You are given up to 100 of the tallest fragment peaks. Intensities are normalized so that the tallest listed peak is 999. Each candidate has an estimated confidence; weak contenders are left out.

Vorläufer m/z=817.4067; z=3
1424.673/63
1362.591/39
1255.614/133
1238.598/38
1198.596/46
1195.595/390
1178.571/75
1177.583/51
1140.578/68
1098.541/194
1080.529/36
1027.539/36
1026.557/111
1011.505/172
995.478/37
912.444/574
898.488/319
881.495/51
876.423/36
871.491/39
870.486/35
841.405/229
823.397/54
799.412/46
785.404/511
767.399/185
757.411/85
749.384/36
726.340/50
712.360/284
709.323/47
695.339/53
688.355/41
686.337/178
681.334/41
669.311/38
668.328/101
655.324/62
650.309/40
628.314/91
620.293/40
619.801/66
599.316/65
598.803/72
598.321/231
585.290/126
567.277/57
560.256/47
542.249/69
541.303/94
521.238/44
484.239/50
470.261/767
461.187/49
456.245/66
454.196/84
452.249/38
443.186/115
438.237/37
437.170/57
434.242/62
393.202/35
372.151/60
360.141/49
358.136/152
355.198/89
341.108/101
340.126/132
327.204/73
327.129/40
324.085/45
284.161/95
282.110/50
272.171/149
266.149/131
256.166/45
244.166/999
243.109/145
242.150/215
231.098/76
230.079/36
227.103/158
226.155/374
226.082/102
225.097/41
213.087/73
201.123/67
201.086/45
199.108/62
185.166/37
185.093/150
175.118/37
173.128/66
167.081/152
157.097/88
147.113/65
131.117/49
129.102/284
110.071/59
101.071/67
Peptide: PKTEETVLQNDPSVAENGAPEPK (prob. 0.99)
Theoretical neutral mass: 2449.1973 Da; Bonds covered: 20 of 22; Order not fixed by the main ion series: P1-K2, P20-E21
Fragment assignments:
| m/z | ion |
|---|---|
| 147.113 | y1 |
| 244.166 | y2 |
| 470.261 | y4 |
| 541.303 | y5 |
| 598.321 | y6 |
| 712.360 | y7 |
| 841.405 | y8 |
| 912.444 | y9 |
| 1011.505 | y10 |
| 1098.541 | y11 |
| 1195.595 | y12 |
| 1424.673 | y14 |
| 226.155 | b2 |
| 327.204 | b3 |
| 456.245 | b4 |
| 585.290 | b5 |
| 686.337 | b6 |
| 785.404 | b7 |
| 393.202 | b7²⁺ |
| 898.488 | b8 |
| 1026.557 | b9 |
| 1140.578 | b10 |
| 1255.614 | b11 |
| 628.314 | b11²⁺ |
| 129.102 | y1-H2O |
| 355.198 | y3-H2O |
| 452.249 | y4-H2O |
| 695.339 | y7-NH3 |
| 823.397 | y8-H2O |
| 1080.529 | y11-H2O |
| 1177.583 | y12-H2O |
| 1178.571 | y12-NH3 |
| 438.237 | b4-H2O |
| 567.277 | b5-H2O |
| 668.328 | b6-H2O |
| 669.311 | b6-NH3 |
| 767.399 | b7-H2O |
| 1238.598 | b11-NH3 |
| 619.801 | b11-NH3²⁺ |
| 757.411 | a7 |
| 157.097 | PS-CO internal |
| 167.081 | PS-H2O internal |
| 173.128 | TV-CO internal |
| 185.093 | PS internal |
| 199.108 | PE-CO internal |
| 201.086 | AE internal |
| 201.123 | TV internal |
| 213.087 | DP internal |
| 227.103 | PE internal |
| 230.079 | ND internal |
| 231.098 | TE internal |
| 242.150 | LQ internal |
| 243.109 | QN internal |
| 266.149 | PSV-H2O internal |
| 284.161 | PSV internal |
| 327.129 | NDP internal |
| 358.136 | QND internal |
| 360.141 | TEE internal |
| 372.151 | AENG internal |
| 461.187 | TEET internal |
| 484.239 | PSVAE internal |
| 101.071 | immonium Q |

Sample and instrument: Conditions of this sample: run type: standard. Fragmentation was done with HCD. Sample: chemically synthesised peptides.